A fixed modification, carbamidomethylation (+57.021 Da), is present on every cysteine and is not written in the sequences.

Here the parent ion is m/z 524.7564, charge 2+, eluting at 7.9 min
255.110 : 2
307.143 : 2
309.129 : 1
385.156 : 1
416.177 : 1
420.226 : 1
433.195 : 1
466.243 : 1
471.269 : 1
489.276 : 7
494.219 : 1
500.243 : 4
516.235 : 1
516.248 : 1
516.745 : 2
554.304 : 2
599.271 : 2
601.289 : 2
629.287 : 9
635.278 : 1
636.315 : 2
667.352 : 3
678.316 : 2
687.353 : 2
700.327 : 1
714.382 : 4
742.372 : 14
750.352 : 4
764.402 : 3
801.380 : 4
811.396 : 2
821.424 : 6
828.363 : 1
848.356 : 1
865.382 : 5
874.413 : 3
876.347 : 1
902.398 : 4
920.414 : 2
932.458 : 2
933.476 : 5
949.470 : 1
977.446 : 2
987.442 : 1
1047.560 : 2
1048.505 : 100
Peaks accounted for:
307.14,y(2)
420.23,y(3)
678.32,y(5)
933.48,y(7)
500.24,b(4)
629.29,b(5)
742.37,b(6)
902.40,b(7)
255.11,b(2)-NH3
601.29,a(5)
516.25,precursor-NH3^2
1048.51,precursor
Best candidate: DRVEELCK (99%)
Formula: C42H73N13O16S
Calculated mass: 1047.5019 Da
Mass error: -3.5 ppm
Intensity explained: 66%
Backbone bonds with an ion: 6 of 7
Another precursor seems to contribute: ALDNM[Oxidation]SGVAR (2+, m/z 525.26): y(5) 489.28, y(6) 636.32, y(7) 750.35, y(8) 865.38

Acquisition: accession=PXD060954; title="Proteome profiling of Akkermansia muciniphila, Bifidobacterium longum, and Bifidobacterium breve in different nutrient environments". Material from Akkermansia muciniphila ATCC BAA-835 was analysed. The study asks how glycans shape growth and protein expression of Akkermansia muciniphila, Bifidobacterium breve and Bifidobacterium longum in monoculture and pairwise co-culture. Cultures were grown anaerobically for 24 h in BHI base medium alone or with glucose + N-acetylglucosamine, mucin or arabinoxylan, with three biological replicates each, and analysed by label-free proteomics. Recorded for this sample: strain: ATCC BAA-835; treatment: monoculture; medium: BHI base medium; material: cell pellet; time: 24 h. The protease used was trypsin. Spectra were acquired on timsTOF Pro.